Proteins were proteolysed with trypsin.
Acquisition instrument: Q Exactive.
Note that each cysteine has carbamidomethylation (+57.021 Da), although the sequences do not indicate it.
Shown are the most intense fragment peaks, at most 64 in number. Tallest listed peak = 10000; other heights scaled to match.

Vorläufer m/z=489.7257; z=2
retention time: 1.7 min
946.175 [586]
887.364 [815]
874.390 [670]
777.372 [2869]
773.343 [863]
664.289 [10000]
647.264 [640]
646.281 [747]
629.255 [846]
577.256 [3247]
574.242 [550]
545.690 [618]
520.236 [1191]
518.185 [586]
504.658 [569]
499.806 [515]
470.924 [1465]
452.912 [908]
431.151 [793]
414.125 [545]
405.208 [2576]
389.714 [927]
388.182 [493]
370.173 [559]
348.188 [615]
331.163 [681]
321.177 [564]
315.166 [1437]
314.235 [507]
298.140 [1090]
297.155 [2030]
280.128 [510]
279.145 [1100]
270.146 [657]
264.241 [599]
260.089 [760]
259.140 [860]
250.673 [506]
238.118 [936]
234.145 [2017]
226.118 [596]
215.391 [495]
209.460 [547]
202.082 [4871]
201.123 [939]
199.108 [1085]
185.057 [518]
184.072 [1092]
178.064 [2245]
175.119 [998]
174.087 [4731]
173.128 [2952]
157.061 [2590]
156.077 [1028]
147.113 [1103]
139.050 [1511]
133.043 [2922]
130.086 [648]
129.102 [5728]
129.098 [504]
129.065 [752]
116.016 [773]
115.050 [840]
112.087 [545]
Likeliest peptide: NSLSGDGNSK, firm, 99%
Error: -4.7 ppm; Share of listed intensity explained: 61%; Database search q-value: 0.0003; Measured neutral mass: 977.437 Da
Peak labels:
946.175 [586] <?>
887.364 [815] <?>
874.390 [670] <?>
777.372 [2869] <y8>
773.343 [863] <?>
664.289 [10000] <y7>
647.264 [640] <y7-NH3>
646.281 [747] <y7-H2O>
629.255 [846] <?>
577.256 [3247] <y6>
574.242 [550] <b6>
545.690 [618] <?>
520.236 [1191] <y5>
518.185 [586] <?>
504.658 [569] <?>
499.806 [515] <?>
470.924 [1465] <?>
452.912 [908] <?>
431.151 [793] <?>
414.125 [545] <?>
405.208 [2576] <y4>
389.714 [927] <?>
388.182 [493] <y4-NH3>
370.173 [559] <?>
348.188 [615] <y3>
331.163 [681] <y3-NH3>
321.177 [564] <?>
315.166 [1437] <b3>
314.235 [507] <?>
298.140 [1090] <b3-NH3>
297.155 [2030] <b3-H2O>
280.128 [510] <y6-H2O++>
279.145 [1100] <?>
270.146 [657] <?>
264.241 [599] <?>
260.089 [760] <internal-SGD>
259.140 [860] <?>
250.673 [506] <?>
238.118 [936] <?>
234.145 [2017] <y2>
226.118 [596] <?>
215.391 [495] <?>
209.460 [547] <?>
202.082 [4871] <b2>
201.123 [939] <internal-SL>
199.108 [1085] <?>
185.057 [518] <b2-NH3>
184.072 [1092] <b2-H2O>
178.064 [2245] <?>
175.119 [998] <?>
174.087 [4731] <a2>
173.128 [2952] <internal-SL-CO>
157.061 [2590] <?>
156.077 [1028] <?>
147.113 [1103] <y1>
139.050 [1511] <?>
133.043 [2922] <?>
130.086 [648] <y1-NH3>
129.102 [5728] <y1-H2O>
129.098 [504] <?>
129.065 [752] <?>
116.016 [773] <?>
115.050 [840] <?>
112.087 [545] <?>